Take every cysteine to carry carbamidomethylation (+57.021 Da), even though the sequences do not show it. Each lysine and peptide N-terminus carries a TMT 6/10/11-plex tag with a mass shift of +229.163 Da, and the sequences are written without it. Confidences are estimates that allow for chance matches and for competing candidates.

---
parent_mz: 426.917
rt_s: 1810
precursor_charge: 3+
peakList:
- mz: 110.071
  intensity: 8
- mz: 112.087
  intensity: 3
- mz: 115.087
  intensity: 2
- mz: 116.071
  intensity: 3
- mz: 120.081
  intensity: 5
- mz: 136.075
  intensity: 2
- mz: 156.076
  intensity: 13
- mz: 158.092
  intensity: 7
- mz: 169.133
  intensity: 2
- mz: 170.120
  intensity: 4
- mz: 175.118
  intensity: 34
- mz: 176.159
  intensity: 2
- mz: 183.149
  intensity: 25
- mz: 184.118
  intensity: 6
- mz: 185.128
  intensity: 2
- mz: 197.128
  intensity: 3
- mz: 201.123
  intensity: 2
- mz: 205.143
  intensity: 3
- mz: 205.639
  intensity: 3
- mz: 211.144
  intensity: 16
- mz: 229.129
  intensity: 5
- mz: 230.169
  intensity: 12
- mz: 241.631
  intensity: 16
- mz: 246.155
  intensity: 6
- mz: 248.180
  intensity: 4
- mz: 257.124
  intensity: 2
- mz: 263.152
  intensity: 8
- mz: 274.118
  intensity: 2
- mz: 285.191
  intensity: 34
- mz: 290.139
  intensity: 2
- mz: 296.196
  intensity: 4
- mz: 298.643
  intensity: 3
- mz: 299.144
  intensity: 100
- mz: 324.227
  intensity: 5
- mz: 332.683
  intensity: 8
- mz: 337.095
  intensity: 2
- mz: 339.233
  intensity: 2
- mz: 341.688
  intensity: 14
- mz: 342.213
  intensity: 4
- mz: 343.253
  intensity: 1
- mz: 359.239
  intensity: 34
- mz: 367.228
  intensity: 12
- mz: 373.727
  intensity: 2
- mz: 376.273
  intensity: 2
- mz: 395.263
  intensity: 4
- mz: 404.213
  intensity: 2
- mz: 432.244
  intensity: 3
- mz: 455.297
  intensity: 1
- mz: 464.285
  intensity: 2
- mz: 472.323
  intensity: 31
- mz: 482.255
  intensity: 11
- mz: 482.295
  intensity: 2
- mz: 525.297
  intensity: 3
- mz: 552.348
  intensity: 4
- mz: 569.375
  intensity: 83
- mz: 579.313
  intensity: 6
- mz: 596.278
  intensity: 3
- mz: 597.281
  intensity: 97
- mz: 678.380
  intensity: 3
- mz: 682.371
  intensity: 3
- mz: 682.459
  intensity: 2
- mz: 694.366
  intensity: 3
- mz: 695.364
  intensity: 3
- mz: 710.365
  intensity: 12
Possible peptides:
- HDDIPLLAR, 0.99
Modified residues: only the fixed ones
Molecular formula: C54[13C]4H96N15[15N]O16
Explained intensity: 83%
Precursor neutral mass: 1277.729 Da
Annotated peaks:
mz,ion
110.07,immonium H
112.09,immonium R-NH3
158.09,y1-NH3
175.12,y1
183.15,int(IP-CO)
184.12,b1^2+
185.13,int(LA)
211.14,int(IP)
229.13,y2-NH3
230.17,whole tag
241.63,b2^2+
246.16,y2
285.19,y5^2+
290.14,b3-H2O^2+
299.14,b3^2+
324.23,int(IPL)
339.23,a1
342.21,y3-NH3
359.24,y3
367.23,b1
395.26,int(PLLA)
404.21,b5^2+
455.30,y4-NH3
472.32,y4
482.26,b2
552.35,y5-NH3
569.38,y5
597.28,b3
682.37,a4
682.46,y6
710.37,b4

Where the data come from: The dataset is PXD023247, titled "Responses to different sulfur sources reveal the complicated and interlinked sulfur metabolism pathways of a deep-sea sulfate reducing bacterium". The sample under study is from Oceanidesulfovibrio marinus. Experimental condition: run type: fraction series; strain: CS1; material: cells. Digestion enzyme: trypsin. Spectra were recorded on Q Exactive Plus using HCD fragmentation.